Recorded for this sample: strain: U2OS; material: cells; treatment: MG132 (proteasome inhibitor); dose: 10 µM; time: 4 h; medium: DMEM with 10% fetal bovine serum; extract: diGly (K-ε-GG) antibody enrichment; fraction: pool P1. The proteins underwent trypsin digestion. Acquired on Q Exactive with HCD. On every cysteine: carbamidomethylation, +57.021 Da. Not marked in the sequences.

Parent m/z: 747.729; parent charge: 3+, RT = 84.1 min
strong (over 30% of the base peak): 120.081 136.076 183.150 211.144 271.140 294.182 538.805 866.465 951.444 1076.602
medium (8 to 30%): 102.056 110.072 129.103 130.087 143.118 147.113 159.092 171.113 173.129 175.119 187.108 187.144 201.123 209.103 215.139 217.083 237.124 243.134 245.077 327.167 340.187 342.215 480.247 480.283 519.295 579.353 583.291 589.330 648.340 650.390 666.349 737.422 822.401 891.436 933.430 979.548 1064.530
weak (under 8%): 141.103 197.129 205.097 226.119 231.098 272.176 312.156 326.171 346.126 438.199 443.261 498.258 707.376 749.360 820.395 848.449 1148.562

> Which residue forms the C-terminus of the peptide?
Lysine (K).

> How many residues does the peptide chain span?
Length: 19 residues.

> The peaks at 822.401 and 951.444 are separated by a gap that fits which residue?
Peak-to-peak difference 129.043; matches glutamate (E), residue mass 129.043.

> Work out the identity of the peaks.
147.113 y1, 294.182 y2, 197.129 y3++, 480.283 y4, 579.353 y5, 650.390 y6, 737.422 y7, 866.465 y8, 979.548 y9, 1076.602 y10, 538.805 y10++, 589.330 y11++, 342.215 b2, 443.261 b3, 707.376 b5, 822.401 b6, 951.444 b7, 1064.530 b8, 583.291 b9++, 129.103 y1-H2O, 130.087 y1-NH3, 848.449 y8-H2O, 933.430 b7-H2O, 143.118 internal-AV-CO, 171.113 internal-AV, 183.150 internal-PI-CO, 187.108 internal-VS, 187.144 internal-LT-CO, 211.144 internal-PI, 215.139 internal-LT, 217.083 internal-TD, 243.134 internal-EL, 245.077 internal-DE, 340.187 internal-PIE, 346.126 internal-TDE, 498.258 internal-PIESA, 102.056 immonium E, 120.081 immonium F, 136.076 immonium Y

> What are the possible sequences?
VK(gg)TYTDELTPIESAVSVFK
Confidence: confident, 99%

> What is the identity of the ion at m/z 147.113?
The identity of the m/z 147.113 peak is y1: the last residue (K), charge 1+.

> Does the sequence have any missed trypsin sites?
There are none.

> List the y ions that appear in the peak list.
y1, y2, y3, y4, y5, y6, y7, y8, y9, y10 and y11.